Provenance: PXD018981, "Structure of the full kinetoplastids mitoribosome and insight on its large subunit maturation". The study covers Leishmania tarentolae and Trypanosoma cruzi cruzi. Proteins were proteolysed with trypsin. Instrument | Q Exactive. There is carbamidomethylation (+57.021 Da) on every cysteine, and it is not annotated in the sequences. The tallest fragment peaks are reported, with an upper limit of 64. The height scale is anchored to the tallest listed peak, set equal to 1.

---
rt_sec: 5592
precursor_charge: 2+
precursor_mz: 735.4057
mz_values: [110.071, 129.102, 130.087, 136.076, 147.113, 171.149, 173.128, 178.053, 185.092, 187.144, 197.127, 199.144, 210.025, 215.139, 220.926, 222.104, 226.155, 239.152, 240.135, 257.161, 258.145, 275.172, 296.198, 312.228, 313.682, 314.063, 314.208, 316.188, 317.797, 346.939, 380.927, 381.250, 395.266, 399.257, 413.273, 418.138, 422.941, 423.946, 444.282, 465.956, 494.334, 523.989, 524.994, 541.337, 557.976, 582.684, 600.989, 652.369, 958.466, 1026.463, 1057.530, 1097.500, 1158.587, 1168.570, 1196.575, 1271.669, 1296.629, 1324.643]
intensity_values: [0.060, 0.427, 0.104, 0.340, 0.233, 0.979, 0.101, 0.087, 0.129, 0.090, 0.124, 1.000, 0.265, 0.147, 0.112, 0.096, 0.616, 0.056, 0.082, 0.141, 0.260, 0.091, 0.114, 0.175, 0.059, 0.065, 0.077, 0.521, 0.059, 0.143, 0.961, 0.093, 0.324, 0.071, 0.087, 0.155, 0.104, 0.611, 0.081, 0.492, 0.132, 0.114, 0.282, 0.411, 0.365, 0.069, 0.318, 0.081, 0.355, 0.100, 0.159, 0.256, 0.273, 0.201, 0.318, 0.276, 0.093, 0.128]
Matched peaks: 316.188 is y3+ +PSI; 444.282 is y4+ +K; 541.337 is y5+ +P; 958.466 is y8+ +CEQ; 1057.530 is y9+ +V; 1158.587 is y10+ +T; 1271.669 is y11+ +L; 199.144 is b2+ +VV; 312.228 is b3+ +L; 413.273 is b4+ +T; 652.369 is y6-NH3+; 395.266 is b4-H2O+; 494.334 is b5-H2O+; 171.149 is a2+; 296.198 is int VLT-H2O; 314.208 is int VLT; 418.138 is int CEQ
Peptide: VVLTVCEQPKPSI
Estimated probability: 99%
Modified residues: only the fixed ones
Chemical formula: C65H112N16O20S
Calculated monoisotopic mass: 1468.7960 Da
Backbone bonds with an ion: 7 of 12
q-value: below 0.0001
Precursor neutral mass: 1468.797 Da